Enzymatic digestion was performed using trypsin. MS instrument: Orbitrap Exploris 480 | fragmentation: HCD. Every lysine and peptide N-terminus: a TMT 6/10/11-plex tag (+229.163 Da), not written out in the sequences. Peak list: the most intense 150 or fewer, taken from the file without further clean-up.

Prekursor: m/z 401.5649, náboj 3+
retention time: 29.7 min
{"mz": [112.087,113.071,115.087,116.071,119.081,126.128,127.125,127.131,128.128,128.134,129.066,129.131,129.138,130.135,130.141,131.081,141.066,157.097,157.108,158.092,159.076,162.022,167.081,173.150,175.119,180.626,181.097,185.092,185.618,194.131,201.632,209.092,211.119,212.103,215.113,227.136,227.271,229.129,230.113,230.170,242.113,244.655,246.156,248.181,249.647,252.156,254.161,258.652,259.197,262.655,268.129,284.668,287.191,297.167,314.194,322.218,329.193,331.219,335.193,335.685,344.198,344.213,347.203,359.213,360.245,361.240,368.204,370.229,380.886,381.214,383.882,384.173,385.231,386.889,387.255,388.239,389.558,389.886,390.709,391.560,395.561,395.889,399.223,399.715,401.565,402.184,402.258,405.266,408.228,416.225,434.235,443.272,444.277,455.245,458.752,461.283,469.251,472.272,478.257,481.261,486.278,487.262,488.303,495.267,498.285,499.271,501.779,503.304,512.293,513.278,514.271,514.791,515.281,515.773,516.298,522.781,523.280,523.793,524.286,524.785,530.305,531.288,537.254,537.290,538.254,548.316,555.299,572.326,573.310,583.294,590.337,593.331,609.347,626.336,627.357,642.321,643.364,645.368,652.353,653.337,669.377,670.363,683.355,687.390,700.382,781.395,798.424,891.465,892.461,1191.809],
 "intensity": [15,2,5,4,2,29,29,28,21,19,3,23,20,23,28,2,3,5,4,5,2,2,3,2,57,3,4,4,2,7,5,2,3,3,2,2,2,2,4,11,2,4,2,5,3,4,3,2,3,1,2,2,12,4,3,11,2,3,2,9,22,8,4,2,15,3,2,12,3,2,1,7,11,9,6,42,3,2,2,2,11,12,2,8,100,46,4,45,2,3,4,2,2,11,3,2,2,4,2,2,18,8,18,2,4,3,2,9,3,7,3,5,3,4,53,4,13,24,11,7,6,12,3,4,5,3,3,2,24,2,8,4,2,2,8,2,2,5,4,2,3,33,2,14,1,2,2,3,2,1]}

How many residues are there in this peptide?
9 amino acid residues.

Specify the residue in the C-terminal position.
Arginine [R].

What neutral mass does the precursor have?
1201.673 Da, the result of (m/z minus 1.00728) times 3.

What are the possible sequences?
1. GTQPSTARR, probability 0.99

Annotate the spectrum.
ion	m/z
y1	175.12
y2	331.22
y3++	201.63
y4	503.30
y4++	252.16
y5	590.34
y6	687.39
y6++	344.20
y7++	408.23
y8++	458.75
b1	287.19
b2	388.24
b3	516.30
b5	700.38
b8++	514.79
y1-H2O	157.11
y1-NH3	158.09
y2-NH3	314.19
y3-NH3	385.23
y4-NH3	486.28
y5-H2O	572.33
y5-NH3	573.31
y6-H2O	669.38
y6-NH3	670.36
y6-H2O++	335.19
y6-NH3++	335.69
y7-NH3	798.42
y7-H2O++	399.22
y7-NH3++	399.72
b2-H2O	370.23
b3-H2O	498.29
b3-NH3	499.27
b5-NH3	683.36
a1	259.20
a2	360.25
a3	488.30
precursor-H2O+++	395.56
precursor-NH3+++	395.89
precursor+++	401.57
internal-PS-CO	157.10
internal-PS-H2O	167.08
internal-PS	185.09
internal-TQ-H2O	212.10
internal-TQ	230.11
internal-TAR	329.19
internal-STAR	416.23
internal-PSTAR	513.28
imm R-NH3	112.09
whole tag	230.17
reporter	126.13
reporter	127.13
reporter	127.13
reporter	128.13
reporter	128.13
reporter	129.13
reporter	129.14
reporter	130.14
reporter	130.14

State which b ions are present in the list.
b1, b2, b3, b5 and b8.